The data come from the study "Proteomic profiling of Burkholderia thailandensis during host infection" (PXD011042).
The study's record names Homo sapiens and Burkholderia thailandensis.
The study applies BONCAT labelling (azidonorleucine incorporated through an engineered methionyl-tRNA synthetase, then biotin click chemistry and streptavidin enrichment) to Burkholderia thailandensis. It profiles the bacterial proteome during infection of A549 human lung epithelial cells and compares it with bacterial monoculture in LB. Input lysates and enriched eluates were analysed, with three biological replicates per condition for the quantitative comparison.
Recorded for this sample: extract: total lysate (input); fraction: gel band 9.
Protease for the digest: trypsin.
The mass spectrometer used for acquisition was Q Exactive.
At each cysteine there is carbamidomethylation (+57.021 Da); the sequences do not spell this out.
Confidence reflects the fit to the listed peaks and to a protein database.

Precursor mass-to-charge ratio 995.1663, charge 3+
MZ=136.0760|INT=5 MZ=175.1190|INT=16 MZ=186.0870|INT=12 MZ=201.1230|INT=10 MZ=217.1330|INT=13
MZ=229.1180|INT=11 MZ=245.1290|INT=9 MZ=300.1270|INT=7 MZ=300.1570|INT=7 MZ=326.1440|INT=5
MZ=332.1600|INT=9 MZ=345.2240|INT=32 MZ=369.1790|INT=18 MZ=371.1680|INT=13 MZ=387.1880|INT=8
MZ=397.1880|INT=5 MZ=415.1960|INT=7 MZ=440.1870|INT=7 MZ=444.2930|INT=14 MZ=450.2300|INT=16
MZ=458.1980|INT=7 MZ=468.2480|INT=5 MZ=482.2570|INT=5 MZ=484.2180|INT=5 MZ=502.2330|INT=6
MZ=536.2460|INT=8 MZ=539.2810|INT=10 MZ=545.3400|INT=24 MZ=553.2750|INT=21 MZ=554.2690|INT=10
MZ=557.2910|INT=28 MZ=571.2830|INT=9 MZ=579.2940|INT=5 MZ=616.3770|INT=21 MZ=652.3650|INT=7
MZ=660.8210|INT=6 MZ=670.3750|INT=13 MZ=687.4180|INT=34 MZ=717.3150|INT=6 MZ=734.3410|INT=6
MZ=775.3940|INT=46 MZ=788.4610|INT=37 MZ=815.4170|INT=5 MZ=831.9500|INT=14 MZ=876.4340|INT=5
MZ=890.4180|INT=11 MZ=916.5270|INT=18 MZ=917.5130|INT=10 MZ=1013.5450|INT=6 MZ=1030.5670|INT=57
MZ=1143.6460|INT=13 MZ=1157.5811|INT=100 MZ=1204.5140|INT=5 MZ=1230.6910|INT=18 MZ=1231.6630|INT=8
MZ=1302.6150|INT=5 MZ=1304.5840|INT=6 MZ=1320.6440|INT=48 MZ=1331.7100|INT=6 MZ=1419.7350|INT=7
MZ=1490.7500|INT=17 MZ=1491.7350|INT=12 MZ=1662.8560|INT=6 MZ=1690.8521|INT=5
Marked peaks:
  175.1190 y1 +R
  345.2240 y3 +GL
  444.2930 y4 +V
  545.3400 y5 +T
  616.3770 y6 +A
  687.4180 y7 +A
  788.4610 y8 +T
  916.5270 y9 +Q
  1030.5670 y10 +N
  1143.6460 y11 +I
  1230.6910 y12 +S
  1331.7100 y13 +T
  1662.8560 y16 +PFS
  831.9500 y16++
  186.0870 b2 +NA
  300.1270 b3 +N
  371.1680 b4 +A
  458.1980 b5 +S
  571.2830 b6 +I
  734.3410 b7 +Y
  1013.5450 y10-NH3
  440.1870 b5-H2O
  553.2750 b6-H2O
  717.3150 b7-NH3
  1304.5840 b13-NH3
  201.1230 int. SI
  217.1330 int. PF-CO
  229.1180 int. DL
  245.1290 int. PF
  332.1600 int. PFS
  415.1960 int. NQTA
  136.0760 imm Y
Candidates:
1) NANASIYNGDLSTPFSTSINQTAATVGLR | 0.99
Precursor error: +2.9 ppm
Bond coverage: 19 of 28
Organism: Burkholderia thailandensis